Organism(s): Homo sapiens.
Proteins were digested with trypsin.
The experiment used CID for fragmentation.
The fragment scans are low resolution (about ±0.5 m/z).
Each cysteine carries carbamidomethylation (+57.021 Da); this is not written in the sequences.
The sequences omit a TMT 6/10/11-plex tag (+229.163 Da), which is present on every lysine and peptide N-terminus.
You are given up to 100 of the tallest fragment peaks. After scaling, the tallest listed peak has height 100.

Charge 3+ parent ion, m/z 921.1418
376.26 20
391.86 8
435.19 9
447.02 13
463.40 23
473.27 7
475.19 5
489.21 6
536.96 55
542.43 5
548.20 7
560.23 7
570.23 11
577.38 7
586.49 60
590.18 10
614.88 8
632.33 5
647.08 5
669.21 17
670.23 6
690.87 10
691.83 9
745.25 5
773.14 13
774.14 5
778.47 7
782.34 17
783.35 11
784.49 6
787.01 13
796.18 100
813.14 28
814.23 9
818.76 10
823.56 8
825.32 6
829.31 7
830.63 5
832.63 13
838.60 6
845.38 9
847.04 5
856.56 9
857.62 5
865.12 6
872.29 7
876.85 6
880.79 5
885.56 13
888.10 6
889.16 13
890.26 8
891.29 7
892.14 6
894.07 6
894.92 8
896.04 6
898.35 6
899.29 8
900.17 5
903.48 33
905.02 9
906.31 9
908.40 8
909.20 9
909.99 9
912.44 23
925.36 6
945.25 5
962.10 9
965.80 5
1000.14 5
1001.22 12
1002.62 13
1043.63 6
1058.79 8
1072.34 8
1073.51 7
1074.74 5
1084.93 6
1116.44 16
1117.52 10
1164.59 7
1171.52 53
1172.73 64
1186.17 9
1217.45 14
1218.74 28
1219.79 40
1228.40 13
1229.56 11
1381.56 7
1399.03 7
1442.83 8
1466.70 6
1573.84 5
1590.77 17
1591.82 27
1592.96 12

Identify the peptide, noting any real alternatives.
#1 IENPNQFVPLYTDPQEVLEMR	almost certain, 99%

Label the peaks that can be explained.
796.18: y13++, 586.49: b3 or b8++, 536.96: b7++, 1171.52: b8, 1219.79: b19-H2O++, 463.40: b6++, 1590.77: y13, 1116.44: y9, 1217.45: y10, 787.01: y13-H2O++, 1228.40: b19++, 773.14: b11++, 1001.22: y8, 690.87: y11++, 1117.52: y9 M+1, 435.19: y3, 845.38: y14++, 1072.34: b7, 908.40: b6-NH3, 823.56: b12++, 548.20: y4, 1381.56: b10, 925.36: b6